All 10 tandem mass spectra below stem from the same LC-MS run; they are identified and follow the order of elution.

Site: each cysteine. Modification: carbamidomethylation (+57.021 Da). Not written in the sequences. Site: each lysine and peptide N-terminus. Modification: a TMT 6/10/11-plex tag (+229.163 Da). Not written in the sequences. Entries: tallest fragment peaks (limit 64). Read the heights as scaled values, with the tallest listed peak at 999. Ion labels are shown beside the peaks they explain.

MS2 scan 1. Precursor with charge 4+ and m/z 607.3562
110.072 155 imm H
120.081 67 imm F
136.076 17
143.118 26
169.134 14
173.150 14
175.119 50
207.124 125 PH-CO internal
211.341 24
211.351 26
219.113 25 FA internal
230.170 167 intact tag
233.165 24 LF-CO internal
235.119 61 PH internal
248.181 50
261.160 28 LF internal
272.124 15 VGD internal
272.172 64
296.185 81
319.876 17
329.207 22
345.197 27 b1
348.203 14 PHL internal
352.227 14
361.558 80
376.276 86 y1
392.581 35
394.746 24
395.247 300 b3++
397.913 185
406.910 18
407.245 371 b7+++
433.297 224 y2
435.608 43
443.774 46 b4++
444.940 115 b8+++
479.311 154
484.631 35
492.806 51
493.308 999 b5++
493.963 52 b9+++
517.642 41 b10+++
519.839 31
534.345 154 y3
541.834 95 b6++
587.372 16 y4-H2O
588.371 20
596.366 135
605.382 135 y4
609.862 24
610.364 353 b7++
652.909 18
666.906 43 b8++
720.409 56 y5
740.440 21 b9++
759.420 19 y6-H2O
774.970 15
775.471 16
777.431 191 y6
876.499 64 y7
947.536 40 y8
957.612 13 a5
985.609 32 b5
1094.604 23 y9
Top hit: DSKPVPHLFAVGDATGK [very high, 99%]
Mods: only the fixed ones; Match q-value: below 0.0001; Measured neutral mass: 2425.396 Da

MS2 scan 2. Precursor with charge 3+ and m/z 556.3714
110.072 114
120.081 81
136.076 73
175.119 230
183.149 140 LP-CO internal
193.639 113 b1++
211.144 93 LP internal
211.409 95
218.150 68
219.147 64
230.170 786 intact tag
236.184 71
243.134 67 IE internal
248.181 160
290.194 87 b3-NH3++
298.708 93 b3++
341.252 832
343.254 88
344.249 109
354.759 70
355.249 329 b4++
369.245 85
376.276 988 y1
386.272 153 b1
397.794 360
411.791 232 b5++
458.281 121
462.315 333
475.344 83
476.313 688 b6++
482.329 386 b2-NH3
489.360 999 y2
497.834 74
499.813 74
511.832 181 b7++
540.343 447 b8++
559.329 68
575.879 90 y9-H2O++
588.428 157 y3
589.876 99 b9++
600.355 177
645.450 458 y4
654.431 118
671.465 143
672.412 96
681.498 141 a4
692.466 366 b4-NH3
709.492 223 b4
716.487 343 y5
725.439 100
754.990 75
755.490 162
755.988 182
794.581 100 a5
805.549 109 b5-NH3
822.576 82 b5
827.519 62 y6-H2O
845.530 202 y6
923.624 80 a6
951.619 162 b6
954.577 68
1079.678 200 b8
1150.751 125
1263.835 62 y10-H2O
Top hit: RLPLIEAGVLK [very high, 99%]
Mods: only the fixed ones; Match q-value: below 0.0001; Measured neutral mass: 1666.092 Da

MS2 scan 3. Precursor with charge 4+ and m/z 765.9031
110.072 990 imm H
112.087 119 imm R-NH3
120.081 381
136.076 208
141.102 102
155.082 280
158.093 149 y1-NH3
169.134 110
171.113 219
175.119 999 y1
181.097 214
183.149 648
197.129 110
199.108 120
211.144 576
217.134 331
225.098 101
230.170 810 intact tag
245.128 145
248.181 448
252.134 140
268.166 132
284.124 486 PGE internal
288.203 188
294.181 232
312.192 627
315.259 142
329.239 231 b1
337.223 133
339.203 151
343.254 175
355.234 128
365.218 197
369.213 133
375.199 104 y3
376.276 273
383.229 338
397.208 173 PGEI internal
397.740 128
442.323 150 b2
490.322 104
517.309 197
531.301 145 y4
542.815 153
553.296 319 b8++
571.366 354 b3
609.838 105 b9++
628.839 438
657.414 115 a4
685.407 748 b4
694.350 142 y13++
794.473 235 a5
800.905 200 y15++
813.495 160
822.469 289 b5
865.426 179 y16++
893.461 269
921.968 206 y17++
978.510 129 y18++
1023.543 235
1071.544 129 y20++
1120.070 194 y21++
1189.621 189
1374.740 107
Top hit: VLENHPGEILENVAELQASAADRAER [very high, 99%]
Mods: only the fixed ones; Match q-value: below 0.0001; Measured neutral mass: 3059.583 Da

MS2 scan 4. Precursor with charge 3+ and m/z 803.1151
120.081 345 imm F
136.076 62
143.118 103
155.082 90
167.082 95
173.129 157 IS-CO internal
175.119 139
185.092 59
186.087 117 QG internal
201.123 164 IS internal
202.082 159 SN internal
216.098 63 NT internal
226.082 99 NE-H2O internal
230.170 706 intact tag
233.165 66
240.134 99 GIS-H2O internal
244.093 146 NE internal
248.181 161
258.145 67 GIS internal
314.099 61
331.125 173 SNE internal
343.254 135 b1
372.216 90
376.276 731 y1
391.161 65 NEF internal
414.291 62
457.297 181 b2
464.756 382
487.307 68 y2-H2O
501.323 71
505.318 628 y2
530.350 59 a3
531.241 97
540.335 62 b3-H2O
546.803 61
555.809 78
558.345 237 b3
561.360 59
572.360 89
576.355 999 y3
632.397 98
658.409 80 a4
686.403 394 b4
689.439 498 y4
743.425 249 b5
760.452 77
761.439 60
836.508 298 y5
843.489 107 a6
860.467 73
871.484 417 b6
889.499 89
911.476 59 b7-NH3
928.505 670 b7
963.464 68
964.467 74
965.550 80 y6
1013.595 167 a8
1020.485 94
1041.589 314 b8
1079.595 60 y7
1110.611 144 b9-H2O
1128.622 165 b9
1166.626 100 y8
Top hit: LNTQGQGISLSNEFLAEK [very high, 99%]
Mods: only the fixed ones; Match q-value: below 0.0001; Measured neutral mass: 2406.323 Da

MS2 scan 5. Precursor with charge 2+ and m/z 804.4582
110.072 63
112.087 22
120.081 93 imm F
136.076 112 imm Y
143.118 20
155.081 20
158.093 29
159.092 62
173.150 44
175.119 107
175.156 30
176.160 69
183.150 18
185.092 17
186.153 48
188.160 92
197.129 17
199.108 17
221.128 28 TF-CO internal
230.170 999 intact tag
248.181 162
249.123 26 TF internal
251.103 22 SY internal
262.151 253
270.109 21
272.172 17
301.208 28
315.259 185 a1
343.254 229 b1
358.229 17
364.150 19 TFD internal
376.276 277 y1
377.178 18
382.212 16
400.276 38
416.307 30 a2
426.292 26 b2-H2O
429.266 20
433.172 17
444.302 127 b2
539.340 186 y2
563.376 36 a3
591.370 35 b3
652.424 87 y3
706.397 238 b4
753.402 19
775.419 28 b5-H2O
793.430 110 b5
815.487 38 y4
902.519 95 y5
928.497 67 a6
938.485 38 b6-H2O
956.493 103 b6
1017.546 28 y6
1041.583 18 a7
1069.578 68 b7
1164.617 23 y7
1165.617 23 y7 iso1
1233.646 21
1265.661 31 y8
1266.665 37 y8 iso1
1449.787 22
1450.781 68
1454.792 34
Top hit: LTFDSYLYK [very high, 99%]
Mods: only the fixed ones; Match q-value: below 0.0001; Measured neutral mass: 1606.902 Da

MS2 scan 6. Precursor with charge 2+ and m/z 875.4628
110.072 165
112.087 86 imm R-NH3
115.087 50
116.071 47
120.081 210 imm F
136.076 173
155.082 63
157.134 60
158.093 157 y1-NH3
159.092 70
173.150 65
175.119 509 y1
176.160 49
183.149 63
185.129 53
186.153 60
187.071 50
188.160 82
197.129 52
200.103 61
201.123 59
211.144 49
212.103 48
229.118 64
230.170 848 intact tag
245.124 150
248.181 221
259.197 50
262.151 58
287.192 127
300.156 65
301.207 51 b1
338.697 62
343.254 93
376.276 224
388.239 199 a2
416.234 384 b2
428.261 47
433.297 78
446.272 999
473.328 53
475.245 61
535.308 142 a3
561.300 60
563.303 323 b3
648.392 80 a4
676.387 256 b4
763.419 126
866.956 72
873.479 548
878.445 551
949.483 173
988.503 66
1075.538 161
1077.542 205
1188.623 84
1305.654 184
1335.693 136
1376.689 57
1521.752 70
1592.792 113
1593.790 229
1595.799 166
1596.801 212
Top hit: ADFLQQAETARDR [high, 90%]
Mods: only the fixed ones; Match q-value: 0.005; Measured neutral mass: 1748.911 Da
Probable second peptide in the scan: GEFLSDAQLDALSR, 2+, precursor 875.96. Ions: y2 262.151, y4 446.272, y5 561.300, b5 763.419, y8 873.479, b6 878.445, b7 949.483, y9 988.503, y10 1075.538, b8 1077.542, y11 1188.623, b10 1305.654, y12 1335.693, b11 1376.689

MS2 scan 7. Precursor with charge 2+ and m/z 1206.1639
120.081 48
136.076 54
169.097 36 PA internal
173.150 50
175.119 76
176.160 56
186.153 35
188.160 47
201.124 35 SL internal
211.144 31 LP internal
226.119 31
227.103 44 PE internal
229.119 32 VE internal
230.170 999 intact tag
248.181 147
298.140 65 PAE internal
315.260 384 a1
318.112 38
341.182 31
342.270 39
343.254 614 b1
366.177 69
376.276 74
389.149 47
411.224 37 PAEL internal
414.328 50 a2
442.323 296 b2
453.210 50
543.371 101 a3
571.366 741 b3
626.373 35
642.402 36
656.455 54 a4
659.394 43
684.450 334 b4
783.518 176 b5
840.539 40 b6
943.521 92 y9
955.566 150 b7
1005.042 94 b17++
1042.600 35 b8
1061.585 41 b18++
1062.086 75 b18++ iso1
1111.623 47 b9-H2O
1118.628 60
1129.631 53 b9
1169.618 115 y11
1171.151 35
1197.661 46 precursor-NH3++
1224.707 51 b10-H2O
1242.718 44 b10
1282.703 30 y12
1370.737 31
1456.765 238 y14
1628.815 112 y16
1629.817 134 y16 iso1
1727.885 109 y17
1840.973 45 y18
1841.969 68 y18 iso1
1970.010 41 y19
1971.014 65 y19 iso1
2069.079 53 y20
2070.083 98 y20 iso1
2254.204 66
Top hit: IVEIVGDSSLPERSPAELLSA [very high, 99%]
Mods: only the fixed ones; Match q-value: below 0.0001; Measured neutral mass: 2410.313 Da

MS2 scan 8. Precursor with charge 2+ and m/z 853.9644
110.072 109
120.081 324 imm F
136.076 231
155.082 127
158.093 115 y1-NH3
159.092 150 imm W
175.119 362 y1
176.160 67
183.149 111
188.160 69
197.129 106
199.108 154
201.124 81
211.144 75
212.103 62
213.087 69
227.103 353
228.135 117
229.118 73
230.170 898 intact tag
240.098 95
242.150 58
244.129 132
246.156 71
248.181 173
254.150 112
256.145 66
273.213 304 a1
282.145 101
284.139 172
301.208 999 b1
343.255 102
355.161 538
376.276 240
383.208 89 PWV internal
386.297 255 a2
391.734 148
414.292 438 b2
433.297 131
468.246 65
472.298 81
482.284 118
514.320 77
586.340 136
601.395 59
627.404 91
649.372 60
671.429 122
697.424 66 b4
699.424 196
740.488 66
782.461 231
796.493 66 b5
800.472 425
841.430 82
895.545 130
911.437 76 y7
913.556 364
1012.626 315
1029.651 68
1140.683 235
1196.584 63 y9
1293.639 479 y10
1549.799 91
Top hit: AIPWVFSWTQSR [very high, 99%]
Mods: only the fixed ones; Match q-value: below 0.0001; Measured neutral mass: 1705.914 Da

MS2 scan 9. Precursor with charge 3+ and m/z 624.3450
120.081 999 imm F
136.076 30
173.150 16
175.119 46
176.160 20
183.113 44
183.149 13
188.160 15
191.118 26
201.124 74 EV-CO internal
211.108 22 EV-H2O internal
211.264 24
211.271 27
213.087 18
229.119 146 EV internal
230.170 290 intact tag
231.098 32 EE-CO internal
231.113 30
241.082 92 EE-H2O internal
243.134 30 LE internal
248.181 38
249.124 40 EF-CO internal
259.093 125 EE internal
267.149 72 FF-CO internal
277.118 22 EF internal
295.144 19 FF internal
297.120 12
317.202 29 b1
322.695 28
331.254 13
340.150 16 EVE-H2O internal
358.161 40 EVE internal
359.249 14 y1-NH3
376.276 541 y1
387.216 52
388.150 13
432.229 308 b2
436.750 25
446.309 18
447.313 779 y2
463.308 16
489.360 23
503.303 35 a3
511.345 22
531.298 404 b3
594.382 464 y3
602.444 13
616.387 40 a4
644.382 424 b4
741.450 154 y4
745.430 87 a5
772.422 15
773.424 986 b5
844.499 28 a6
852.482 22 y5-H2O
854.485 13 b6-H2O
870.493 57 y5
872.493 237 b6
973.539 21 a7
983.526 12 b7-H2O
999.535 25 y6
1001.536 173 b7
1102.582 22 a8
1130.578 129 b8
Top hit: SDVLEVEEFFAK [very high, 99%]
Mods: only the fixed ones; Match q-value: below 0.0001; Measured neutral mass: 1870.013 Da

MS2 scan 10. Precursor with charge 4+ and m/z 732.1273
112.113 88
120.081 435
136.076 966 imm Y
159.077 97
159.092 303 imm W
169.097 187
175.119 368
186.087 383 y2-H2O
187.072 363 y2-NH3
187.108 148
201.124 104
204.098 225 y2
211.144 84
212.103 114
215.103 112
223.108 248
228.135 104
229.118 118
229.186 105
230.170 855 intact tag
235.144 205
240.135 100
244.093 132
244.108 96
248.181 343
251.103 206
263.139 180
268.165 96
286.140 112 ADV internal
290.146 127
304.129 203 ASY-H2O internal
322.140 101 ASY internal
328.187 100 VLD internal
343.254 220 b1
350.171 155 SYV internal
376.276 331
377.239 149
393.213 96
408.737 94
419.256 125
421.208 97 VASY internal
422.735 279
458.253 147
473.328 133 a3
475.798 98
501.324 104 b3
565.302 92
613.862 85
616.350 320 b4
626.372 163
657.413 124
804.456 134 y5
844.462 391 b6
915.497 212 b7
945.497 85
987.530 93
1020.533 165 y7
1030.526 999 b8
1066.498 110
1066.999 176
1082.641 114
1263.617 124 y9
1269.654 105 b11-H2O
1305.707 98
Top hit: LSADDIADVASYVLDQSEKGWQG [high, 90%]
Mods: only the fixed ones; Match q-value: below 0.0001; Measured neutral mass: 2924.480 Da

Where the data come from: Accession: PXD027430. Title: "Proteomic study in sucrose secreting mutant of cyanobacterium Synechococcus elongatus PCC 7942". Species: Synechococcus elongatus PCC 7942 = FACHB-805. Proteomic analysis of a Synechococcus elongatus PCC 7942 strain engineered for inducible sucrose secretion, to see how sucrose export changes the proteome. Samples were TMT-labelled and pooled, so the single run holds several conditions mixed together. The sample: strain: PCC 7942. The sample was digested using trypsin. Instrument for these spectra: Q Exactive HF.